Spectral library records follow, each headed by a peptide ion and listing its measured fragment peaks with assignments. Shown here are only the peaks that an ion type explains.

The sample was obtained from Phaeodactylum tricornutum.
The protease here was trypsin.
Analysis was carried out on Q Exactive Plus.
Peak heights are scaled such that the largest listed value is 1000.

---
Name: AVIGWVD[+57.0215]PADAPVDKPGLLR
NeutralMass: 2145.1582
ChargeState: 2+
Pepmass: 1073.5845
mz_values: [159.091, 169.096, 171.112, 175.118, 272.122, 284.123, 341.144, 341.217, 357.190, 440.210, 456.171, 499.302, 515.223, 527.294, 555.360, 626.361, 674.877, 683.454, 760.899, 994.602, 1065.640, 1180.664, 1348.749, 1503.787, 1520.803, 1619.871, 1862.973]
intensity_values: [211, 257, 236, 271, 154, 58, 60, 230, 168, 96, 121, 253, 102, 259, 411, 115, 114, 1000, 113, 408, 617, 136, 906, 55, 630, 294, 65]
ann: ["W immonium", "PA internal", "b2", "y1", "VD[+57.0215] internal", "PAD internal", "D[+57.0215]PA internal", "b4", "IGW internal", "VD[+57.0215]PA internal", "D[+57.0215]PAD internal", "a5", "GWVD[+57.0215] internal", "b5", "y5", "b6", "y13(2+)", "y6", "y14(2+)", "y9", "y10", "y11", "y13", "y14-NH3", "y14", "y15", "y17"]
Estimated confidence: 90%